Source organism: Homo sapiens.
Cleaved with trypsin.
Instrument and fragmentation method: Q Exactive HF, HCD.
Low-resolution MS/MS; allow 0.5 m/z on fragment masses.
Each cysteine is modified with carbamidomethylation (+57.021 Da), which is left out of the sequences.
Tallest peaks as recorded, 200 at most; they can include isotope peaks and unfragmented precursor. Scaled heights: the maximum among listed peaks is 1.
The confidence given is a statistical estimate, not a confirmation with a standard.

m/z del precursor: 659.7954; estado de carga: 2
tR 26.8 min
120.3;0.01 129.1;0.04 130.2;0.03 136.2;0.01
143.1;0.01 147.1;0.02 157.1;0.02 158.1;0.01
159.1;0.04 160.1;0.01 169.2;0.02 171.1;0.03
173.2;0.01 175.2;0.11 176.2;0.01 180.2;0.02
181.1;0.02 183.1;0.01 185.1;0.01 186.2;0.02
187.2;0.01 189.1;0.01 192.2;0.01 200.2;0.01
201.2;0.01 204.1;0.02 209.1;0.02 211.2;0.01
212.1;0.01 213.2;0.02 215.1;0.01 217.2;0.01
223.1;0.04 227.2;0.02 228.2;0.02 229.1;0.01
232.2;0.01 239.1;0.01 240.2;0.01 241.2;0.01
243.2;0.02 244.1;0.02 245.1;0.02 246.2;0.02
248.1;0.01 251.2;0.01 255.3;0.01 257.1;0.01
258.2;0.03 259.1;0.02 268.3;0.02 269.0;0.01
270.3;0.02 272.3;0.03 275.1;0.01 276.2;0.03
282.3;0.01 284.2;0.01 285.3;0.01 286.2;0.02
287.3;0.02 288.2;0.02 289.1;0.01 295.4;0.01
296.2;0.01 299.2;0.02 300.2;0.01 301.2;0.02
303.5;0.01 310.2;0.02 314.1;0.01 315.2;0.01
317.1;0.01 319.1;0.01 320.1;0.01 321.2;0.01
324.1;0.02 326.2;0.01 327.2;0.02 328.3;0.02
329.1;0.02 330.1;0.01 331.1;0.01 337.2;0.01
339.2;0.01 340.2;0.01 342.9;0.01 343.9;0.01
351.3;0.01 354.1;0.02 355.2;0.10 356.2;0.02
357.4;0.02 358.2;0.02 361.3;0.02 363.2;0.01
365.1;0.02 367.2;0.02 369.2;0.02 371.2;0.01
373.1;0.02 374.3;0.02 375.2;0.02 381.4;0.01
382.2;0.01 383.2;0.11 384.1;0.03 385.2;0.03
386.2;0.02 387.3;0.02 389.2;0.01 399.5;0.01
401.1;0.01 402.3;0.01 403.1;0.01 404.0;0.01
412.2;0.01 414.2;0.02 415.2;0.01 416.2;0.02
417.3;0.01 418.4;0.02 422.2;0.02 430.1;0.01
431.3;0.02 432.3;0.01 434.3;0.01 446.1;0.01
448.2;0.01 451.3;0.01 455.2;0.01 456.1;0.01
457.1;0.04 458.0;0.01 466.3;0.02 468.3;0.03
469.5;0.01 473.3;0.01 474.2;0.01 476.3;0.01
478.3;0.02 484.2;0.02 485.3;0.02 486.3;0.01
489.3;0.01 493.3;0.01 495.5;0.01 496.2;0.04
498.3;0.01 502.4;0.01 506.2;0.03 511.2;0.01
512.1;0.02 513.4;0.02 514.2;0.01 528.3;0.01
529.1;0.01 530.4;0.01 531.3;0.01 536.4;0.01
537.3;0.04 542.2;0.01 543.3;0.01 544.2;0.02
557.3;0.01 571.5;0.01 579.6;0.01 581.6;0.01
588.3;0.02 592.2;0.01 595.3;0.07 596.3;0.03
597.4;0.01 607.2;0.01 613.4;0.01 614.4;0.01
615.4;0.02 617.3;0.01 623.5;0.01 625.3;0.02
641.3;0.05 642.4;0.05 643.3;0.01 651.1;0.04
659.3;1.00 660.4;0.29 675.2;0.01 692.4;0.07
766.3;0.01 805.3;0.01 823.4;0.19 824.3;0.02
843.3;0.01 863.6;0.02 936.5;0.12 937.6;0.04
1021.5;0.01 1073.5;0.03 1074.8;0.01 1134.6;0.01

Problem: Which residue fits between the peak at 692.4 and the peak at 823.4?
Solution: For a gap of 131.0, the match is methionine (M), with residue mass 131.0.

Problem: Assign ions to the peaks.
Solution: 823.4 -> y7 | 936.5 -> y8 | 175.2 -> y1 | 383.2 -> b4 | 355.2 -> a4 | 692.4 -> y6 | 651.1 -> precursor-18(2+) | 537.3 -> y9(2+) | 496.2 -> b5 | 937.6 -> y8+i | 1073.5 -> y9 | 506.2 -> y4 | 468.3 -> a5 | 384.1 -> b4+i | 478.3 -> b5-18 | 147.1 -> a2 | 824.3 -> y7+i | 286.2 -> y2-18 | 246.2 -> b3 | 617.3 -> y5-18

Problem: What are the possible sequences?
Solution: SSAHIMGEAMER [confident]

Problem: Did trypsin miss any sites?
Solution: Zero missed sites.

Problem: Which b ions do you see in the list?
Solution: b3, b4 and b5.

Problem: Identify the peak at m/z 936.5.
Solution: m/z 936.5, ion y8, the last 8 residues (IMGEAMER), charge 1+.